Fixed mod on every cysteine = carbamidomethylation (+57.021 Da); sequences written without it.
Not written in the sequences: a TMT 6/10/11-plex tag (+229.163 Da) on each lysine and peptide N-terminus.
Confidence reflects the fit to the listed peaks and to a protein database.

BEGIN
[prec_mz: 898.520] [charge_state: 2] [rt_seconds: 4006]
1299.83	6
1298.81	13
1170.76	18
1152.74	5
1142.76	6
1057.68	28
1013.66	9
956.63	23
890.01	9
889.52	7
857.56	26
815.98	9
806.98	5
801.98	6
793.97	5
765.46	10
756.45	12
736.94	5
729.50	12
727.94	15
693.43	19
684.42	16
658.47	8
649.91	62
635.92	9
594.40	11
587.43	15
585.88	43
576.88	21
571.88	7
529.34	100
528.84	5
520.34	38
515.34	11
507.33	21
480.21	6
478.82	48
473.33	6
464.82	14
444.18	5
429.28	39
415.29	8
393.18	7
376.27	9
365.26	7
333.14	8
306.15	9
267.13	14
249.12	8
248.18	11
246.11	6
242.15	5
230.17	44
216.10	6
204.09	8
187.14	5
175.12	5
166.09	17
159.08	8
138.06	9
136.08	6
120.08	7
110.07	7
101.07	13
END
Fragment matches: 529.34 (b6²⁺); 649.91 (b8²⁺); 230.17 (whole tag); 585.88 (b7²⁺); 520.34 (b6-H2O²⁺); 1057.68 (b6); 857.56 (b4); 956.63 (b5); 576.88 (b7-H2O²⁺); 693.43 (b9²⁺); 1170.76 (b7); 166.09 (y1); 684.42 (b9-H2O²⁺); 727.94 (b10-H2O²⁺); 587.43 (b1); 267.13 (y2); 1298.81 (b8); 101.07 (immonium Q); 729.50 (b3); 756.45 (b11-H2O²⁺); 765.46 (b11²⁺); 890.01 (p-NH3²⁺); 815.98 (b12²⁺); 306.15 (y3-H2O); 658.47 (b2); 249.12 (y2-H2O); 333.14 (int SSGT); 159.08 (int GT); 889.52 (p-H2O²⁺); 120.08 (immonium F); 393.18 (y4-H2O); 216.10 (int QS); 246.11 (int SGT); 1142.76 (a7); 480.21 (y5-H2O); 242.15 (int IQ); 806.98 (b12-H2O²⁺); 736.94 (b10²⁺)
Candidate sequences:
1. KAAQVTIQSSGTF: secure, 99%
Mods: only the fixed ones | Elemental formula: C74[13C]8H136N18[15N]2O24 | Calculated mass: 1795.0245 Da | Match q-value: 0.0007 | Species: Bos taurus | Cleavage: one end was not made by the enzyme

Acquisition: Species sampled: Bos taurus. The study asked whether the serum proteome of dairy cows reveals biomarkers of retained placenta. Serum collected 12-24 h after calving from 9 cows with retained placenta and 6 with physiologic puerperium was compared by TMT-labelled LC-MS/MS, with each run holding five samples plus a pooled internal standard. Sample conditions: material: serum; time: 12-24 h after calving; mixed groups: retained placenta and physiologic puerperium samples plus pooled internal standard. Proteins were cut into peptides with trypsin. Run on Q Exactive.